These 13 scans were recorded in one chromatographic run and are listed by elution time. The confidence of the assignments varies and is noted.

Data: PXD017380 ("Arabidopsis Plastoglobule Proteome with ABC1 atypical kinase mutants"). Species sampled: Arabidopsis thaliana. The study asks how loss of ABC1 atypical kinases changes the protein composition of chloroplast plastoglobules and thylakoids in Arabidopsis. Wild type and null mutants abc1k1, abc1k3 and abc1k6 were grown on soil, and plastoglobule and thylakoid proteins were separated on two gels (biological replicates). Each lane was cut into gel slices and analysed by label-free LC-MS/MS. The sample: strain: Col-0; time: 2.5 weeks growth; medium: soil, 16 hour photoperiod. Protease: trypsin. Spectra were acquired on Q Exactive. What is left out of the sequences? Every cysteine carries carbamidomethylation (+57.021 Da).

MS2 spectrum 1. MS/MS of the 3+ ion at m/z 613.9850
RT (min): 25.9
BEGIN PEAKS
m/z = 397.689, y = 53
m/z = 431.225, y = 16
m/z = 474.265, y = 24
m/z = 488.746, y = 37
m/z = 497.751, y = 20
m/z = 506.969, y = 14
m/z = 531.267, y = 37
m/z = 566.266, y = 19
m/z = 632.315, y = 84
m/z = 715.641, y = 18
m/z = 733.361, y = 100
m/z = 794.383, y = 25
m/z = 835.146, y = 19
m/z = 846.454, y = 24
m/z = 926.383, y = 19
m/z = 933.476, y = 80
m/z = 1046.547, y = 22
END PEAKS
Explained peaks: y6 at 531.267, y7 +T at 632.315, y8 +T at 733.361, y9 +L at 846.454, y10 +S at 933.476, y11 +L at 1046.547, b8 at 794.383, b8²⁺ at 397.689, b10²⁺ +LS at 497.751, b10-H2O²⁺ at 488.746
Candidate: DLGKGGHELSLTTGNAGGR
P(correct): 90%
Formula: C75H126N26O28
Theoretical neutral mass: 1838.9235 Da
Error: +5.3 ppm
Share of listed intensity explained: 79%
Measured neutral mass: 1838.933 Da

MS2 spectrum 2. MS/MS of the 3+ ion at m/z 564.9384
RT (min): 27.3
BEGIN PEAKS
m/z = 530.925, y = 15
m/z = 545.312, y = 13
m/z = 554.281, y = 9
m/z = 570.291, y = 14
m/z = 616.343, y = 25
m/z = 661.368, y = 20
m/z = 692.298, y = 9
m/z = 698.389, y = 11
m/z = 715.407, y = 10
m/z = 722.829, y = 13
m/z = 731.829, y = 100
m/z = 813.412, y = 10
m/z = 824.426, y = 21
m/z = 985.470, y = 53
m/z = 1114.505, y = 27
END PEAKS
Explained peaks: y4 at 570.291, y5 +K at 698.389, y6 +D at 813.412, y8 +GD at 985.470, y9 +E at 1114.505, y13²⁺ at 731.829, y13-H2O²⁺ at 722.829
Candidate: TKGGSFEGDDKEFFK with an M+1 precursor
P(correct): 90%
Formula: C76H110N18O26
Theoretical neutral mass: 1690.7839 Da
Share of listed intensity explained: 65%
Measured neutral mass: 1691.793 Da (M+1 peak)

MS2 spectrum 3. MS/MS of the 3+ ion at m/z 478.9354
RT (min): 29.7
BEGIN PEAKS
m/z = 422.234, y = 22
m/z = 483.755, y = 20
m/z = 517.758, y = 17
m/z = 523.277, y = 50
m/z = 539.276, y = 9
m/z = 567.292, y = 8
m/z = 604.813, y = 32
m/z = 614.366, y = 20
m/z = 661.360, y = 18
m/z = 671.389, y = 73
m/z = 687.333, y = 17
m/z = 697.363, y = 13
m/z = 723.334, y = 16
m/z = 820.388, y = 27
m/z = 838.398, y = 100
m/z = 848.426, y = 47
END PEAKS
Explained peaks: y4 at 422.234, y5 +T at 523.277, y7 +PW(diox) at 838.398, y8²⁺ +K at 483.755, y10²⁺ +LE at 604.813, y11²⁺ +L at 661.360, y6-H2O at 723.334, y7-H2O at 820.388, y9-H2O²⁺ at 539.276
Candidate: ILLEKPW(diox)TSTSK
P(correct): 40%
Alternative assignments: something unlisted 60%
Measured neutral mass: 1433.784 Da

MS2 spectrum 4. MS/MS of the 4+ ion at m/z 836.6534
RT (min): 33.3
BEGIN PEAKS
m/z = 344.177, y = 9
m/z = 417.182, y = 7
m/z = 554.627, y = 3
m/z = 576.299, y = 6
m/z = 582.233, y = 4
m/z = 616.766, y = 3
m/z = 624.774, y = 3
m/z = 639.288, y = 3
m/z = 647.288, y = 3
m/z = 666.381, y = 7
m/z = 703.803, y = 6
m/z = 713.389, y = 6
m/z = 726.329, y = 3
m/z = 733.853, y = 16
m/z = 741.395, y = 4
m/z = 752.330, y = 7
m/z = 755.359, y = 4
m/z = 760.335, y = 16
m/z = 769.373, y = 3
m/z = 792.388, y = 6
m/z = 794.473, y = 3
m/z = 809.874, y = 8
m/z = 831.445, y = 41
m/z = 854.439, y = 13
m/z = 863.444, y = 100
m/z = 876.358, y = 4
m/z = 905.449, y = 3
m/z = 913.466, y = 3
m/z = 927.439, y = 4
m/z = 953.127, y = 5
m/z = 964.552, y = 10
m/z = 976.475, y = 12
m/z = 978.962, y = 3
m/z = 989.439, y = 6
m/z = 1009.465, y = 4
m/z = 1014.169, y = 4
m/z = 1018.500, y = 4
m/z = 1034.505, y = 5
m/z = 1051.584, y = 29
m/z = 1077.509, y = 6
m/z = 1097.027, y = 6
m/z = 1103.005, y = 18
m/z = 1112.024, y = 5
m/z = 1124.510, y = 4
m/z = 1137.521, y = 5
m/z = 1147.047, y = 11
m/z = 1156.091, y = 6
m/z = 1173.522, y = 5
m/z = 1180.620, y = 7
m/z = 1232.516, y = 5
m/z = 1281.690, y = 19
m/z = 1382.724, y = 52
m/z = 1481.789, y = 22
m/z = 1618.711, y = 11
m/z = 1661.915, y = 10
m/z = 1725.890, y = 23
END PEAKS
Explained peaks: y5 at 666.381, y8 +GLQ at 964.552, y9 +S at 1051.584, y10 +E at 1180.620, y11 +T at 1281.690, y12 +T at 1382.724, y13 +V at 1481.789, y13²⁺ at 741.395, y15 +PM(ox) at 1725.890, y15²⁺ at 863.444, y18²⁺ +ENV at 1034.505, y25³⁺ at 976.475, y27³⁺ +CE(me) at 1077.509, b3 +LCE(me) at 417.182, b9²⁺ at 582.233, b12²⁺ +LEN at 760.335, b13 +V at 1618.711, y15-CH4SO²⁺ at 831.445, y15-H2O²⁺ at 854.439
Candidate: LCE(me)AECEKELENVPM(ox)VTTESGLQYKDIK
P(correct): 20%
Alternative assignments: LCE(me)AECEKELENVP(ox)MVTTESGLQYKDIK 15%; something unlisted 65%
Measured neutral mass: 3342.584 Da

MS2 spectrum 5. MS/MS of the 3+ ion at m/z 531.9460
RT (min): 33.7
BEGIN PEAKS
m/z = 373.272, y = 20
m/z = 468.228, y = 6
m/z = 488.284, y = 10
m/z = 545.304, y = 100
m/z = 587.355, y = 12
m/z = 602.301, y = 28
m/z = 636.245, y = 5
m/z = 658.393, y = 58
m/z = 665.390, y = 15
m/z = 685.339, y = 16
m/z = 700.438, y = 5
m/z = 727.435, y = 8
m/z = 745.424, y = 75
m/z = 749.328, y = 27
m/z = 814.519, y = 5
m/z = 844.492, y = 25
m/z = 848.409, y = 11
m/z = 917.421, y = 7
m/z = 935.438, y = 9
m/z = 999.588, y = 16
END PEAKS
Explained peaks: y4 at 488.284, y5 +G at 545.304, y6 +I at 658.393, y7 +S at 745.424, y8 +V at 844.492, b6 at 602.301, b7 +M(ox) at 749.328, b8 +V at 848.409, b9 +S at 935.438, b9²⁺ at 468.228, b7-CH4SO at 685.339, b9-H2O at 917.421
Candidate: DKGMIGM(ox)VSIGDVVR with an M+1 precursor
P(correct): 80%
Alternative assignments: DKGM(ox)IGMVSIGDVVR with an M+1 precursor 10%
Measured neutral mass: 1592.816 Da (M+1 peak)

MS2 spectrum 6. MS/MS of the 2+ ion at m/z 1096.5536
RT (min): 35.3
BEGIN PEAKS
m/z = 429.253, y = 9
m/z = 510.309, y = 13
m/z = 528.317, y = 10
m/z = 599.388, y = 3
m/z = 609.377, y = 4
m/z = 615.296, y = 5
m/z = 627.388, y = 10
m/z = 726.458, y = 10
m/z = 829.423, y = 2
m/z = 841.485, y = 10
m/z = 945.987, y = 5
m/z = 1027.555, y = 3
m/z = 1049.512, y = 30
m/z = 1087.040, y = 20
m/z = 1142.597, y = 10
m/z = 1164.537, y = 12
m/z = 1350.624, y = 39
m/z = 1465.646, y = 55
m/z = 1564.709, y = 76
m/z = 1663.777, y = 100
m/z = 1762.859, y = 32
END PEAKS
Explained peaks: y5 at 615.296, y7 +TI at 829.423, y9 +GY at 1049.512, y10 +D at 1164.537, y11 +W at 1350.624, y12 +D at 1465.646, y13 +V at 1564.709, y14 +V at 1663.777, y15 +V at 1762.859, y16²⁺ +K at 945.987, b4 at 429.253, b5 +V at 528.317, b6 +V at 627.388, b7 +V at 726.458, b8 +D at 841.485, b9 +W at 1027.555, b10 +D at 1142.597, b5-H2O at 510.309, b6-H2O at 609.377, a6 at 599.388, prec-H2O²⁺ at 1087.040
Candidate: KGDKVVVDWDGYTIGYYGR with an M+1 precursor
P(correct): 99%
Formula: C101H147N25O30
Theoretical neutral mass: 2190.0746 Da
Share of listed intensity explained: 100%
Measured neutral mass: 2191.093 Da (M+1 peak)

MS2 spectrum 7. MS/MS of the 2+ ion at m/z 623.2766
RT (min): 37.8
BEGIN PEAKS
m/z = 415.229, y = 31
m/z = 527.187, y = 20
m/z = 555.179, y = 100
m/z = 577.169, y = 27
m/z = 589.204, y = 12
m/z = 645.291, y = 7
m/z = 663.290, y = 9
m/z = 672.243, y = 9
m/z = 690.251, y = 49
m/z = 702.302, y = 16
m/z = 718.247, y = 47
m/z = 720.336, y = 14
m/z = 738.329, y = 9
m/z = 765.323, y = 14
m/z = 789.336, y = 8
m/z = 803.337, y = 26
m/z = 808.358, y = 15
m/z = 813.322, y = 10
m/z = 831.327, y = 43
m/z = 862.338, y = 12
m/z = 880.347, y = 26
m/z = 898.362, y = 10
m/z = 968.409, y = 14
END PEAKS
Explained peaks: y7 at 738.329, y8 +C at 898.362, b6 at 718.247, b7 +L at 831.327, y6-H2O at 663.290, y8-H2O at 880.347, b7-H2O at 813.322, a6 at 690.251, a7 at 803.337
Candidate: IYACGELPLDA, carrying an aluminium ion in place of three protons (+23.958 Da) at an undetermined site
P(correct): 40%
Alternative assignments: something unlisted 60%
Measured neutral mass: 1244.539 Da

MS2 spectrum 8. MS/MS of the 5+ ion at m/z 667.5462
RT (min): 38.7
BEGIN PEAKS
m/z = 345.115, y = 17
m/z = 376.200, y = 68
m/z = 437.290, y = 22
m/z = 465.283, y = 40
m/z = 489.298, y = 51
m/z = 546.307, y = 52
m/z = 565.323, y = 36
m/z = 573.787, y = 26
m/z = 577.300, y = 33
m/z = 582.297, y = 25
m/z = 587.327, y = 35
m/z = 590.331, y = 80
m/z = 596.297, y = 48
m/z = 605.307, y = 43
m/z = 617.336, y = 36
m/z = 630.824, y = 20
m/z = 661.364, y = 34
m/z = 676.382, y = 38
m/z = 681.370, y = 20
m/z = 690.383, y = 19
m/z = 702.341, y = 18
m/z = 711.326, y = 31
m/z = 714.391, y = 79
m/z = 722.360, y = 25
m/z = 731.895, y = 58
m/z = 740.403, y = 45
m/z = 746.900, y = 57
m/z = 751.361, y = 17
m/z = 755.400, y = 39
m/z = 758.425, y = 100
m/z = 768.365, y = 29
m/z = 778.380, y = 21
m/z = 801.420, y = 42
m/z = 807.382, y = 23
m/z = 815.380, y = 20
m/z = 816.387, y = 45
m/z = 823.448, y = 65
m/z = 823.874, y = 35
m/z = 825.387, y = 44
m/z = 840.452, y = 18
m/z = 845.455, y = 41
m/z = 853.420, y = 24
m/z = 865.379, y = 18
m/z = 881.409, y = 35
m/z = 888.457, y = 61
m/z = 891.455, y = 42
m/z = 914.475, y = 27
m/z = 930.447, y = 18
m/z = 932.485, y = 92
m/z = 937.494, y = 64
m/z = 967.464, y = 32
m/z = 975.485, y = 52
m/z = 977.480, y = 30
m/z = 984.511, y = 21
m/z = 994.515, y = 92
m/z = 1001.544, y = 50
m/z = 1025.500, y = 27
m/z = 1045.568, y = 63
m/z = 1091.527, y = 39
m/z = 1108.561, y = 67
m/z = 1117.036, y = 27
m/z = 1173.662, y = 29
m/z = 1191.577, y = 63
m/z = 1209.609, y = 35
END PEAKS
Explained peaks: y3 +NSR at 376.200, y5 +TL at 590.331, y6 +A at 661.364, y7 +P at 758.425, y8 +S at 845.455, y9 +S at 932.485, y10 +L at 1045.568, y11 +K at 1173.662, y11²⁺ at 587.327, b4 at 465.283, b6 +PN at 676.382, b7 +F at 823.448, b8 +N at 937.494, b9 +G at 994.515, b10 +N at 1108.561, b11 +T at 1209.609, b11²⁺ at 605.307, b21³⁺ at 801.420, y7-H2O at 740.403, y9-H2O at 914.475, b9-NH3 at 977.480, b10-NH3 at 1091.527, b11-H2O²⁺ at 596.297, a4 at 437.290
Candidate: IITHPNFNGNTLDNDIMLIKLSSPATLNSR, carrying an aluminium ion in place of three protons (+23.958 Da) at an undetermined site
P(correct): 90%
Taxon: Sus scrofa
Measured neutral mass: 3332.695 Da

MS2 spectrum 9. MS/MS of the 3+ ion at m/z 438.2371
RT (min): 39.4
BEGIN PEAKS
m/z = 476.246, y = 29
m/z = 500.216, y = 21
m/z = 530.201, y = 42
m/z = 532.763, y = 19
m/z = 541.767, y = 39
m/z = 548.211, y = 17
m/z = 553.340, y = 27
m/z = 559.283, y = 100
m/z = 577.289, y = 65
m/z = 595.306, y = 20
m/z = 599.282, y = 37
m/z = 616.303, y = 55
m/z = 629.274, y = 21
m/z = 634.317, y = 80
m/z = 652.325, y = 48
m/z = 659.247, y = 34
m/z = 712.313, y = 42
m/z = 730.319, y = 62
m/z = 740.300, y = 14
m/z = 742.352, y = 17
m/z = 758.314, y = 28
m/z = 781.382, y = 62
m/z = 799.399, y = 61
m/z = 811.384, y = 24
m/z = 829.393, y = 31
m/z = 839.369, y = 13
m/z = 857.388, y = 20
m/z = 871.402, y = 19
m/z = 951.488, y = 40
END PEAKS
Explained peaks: y5 at 595.306, y6 +G at 652.325, y7 +F at 799.399, b8 at 871.402, y5-H2O at 577.289, y6-H2O at 634.317, y7-H2O at 781.382, y9-H2O at 951.488, y9-H2O²⁺ at 476.246, y10-H2O²⁺ at 541.767
Candidate: IVMGLFGEVVPK plus an aluminium ion in place of three protons (+23.958 Da), site not determined
P(correct): 40%
Alternative assignments: something unlisted 60%
Measured neutral mass: 1311.689 Da

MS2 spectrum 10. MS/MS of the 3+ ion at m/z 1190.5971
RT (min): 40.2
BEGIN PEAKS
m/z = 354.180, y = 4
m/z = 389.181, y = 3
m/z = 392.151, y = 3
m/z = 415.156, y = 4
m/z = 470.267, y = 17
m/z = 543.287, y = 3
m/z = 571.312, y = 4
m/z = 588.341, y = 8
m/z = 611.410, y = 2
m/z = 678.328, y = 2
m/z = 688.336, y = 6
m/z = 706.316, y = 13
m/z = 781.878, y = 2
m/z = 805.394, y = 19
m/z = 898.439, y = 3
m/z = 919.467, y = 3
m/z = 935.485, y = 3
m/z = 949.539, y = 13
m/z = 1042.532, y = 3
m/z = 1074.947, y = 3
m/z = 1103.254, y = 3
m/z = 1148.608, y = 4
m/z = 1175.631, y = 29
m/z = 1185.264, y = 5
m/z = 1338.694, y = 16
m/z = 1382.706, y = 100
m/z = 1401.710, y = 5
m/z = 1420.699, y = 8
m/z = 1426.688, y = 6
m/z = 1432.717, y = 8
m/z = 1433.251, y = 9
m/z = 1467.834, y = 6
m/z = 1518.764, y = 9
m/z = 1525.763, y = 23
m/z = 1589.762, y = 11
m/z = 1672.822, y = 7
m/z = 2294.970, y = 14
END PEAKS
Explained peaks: y4 at 470.267, y5 +T at 571.312, y9 at 949.539, y11 +PE at 1175.631, y12 +Y at 1338.694, y16²⁺ at 919.467, y25²⁺ at 1382.706, b3 +FDE at 392.151, b5 +KW at 706.316, b6 +V at 805.394, b28-H2O²⁺ at 1589.762, a5 at 678.328
Candidate: FDEKWVPDSDVITQALEEKYPEPPLATPPEK with an M+1 precursor
P(correct): 65%
Alternative assignments: FDEKWVPDSDVITQ(deam)ALEEKYPEPPLATPPEK 25%
Measured neutral mass: 3568.769 Da (M+1 peak)

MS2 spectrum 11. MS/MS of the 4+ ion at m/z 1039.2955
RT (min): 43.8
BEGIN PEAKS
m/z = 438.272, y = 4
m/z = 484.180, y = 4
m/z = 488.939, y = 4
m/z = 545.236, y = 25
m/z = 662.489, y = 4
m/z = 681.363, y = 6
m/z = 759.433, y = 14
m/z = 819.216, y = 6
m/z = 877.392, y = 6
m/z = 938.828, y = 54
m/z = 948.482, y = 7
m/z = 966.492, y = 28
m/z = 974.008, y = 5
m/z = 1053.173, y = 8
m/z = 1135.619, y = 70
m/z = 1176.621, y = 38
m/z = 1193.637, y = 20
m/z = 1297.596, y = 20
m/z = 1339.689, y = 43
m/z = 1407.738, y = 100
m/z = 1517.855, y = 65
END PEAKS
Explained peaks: y13 at 1517.855, y13²⁺ at 759.433, y20²⁺ at 1135.619, y26²⁺ at 1407.738, y26³⁺ at 938.828, b8 at 681.363, b11 +GLD at 966.492, b13 +PL at 1176.621, b14 +Y at 1339.689, b11-H2O at 948.482, int. PLNL at 438.272, int. PGGAFD at 545.236
Candidate: IGGGPLGEGLDPLYPGGAFDPLNLAEDPEAFSELKVKELK with an M+1 precursor
P(correct): 60%
Alternative assignments: something unlisted 40%
Measured neutral mass: 4153.153 Da (M+1 peak)

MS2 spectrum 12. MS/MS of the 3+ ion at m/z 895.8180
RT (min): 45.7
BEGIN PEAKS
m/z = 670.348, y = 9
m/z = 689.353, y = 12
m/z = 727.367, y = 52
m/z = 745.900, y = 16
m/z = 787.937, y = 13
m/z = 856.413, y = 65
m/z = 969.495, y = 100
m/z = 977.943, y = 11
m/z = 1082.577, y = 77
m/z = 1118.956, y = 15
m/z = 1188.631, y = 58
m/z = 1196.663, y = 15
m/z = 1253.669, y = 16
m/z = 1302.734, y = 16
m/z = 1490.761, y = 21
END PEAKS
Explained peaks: y6 at 670.348, y7 +G at 727.367, y8 +E at 856.413, y9 +I at 969.495, y10 +L at 1082.577, b11 at 1188.631
Candidate: LKYPNTGTEALLMGILIEGTSFTSK with an M+1 precursor
P(correct): 90%
Formula: C121H198N28O38S
Theoretical neutral mass: 2683.4143 Da
Share of listed intensity explained: 73%
Measured neutral mass: 2684.432 Da (M+1 peak)

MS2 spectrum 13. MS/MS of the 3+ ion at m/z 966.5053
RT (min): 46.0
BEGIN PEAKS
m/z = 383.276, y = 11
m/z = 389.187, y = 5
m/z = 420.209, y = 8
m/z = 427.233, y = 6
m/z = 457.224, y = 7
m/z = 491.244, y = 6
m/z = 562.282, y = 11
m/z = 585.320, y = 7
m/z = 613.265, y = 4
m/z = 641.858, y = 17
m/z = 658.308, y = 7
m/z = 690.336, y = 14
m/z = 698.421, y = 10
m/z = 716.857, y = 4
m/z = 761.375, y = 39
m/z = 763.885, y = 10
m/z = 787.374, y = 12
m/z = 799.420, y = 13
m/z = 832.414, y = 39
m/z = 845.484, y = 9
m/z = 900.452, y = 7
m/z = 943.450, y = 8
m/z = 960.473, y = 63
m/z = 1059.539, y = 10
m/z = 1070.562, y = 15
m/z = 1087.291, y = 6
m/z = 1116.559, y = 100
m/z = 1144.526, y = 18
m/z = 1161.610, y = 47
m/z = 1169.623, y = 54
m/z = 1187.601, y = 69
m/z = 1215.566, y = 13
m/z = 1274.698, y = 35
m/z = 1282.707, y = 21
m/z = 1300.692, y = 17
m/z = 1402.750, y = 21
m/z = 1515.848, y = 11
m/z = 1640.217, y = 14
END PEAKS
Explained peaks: y3 +NMR at 420.209, y4 +A at 491.244, y5 +A at 562.282, y6 +Q at 690.336, y7 +A at 761.375, y8 +A at 832.414, y9 +Q at 960.473, y10 +V at 1059.539, y11 +G at 1116.559, y12 +A at 1187.601, y13 +L at 1300.692, b10 at 1070.562, b11 +V at 1169.623, b12 +I at 1282.707, y9-NH3 at 943.450
Candidate: ILGVPTSE(me)CVVIEDALAGVQAAQAANMR
P(correct): 75%
Alternative assignments: something unlisted 25%
Measured neutral mass: 2896.494 Da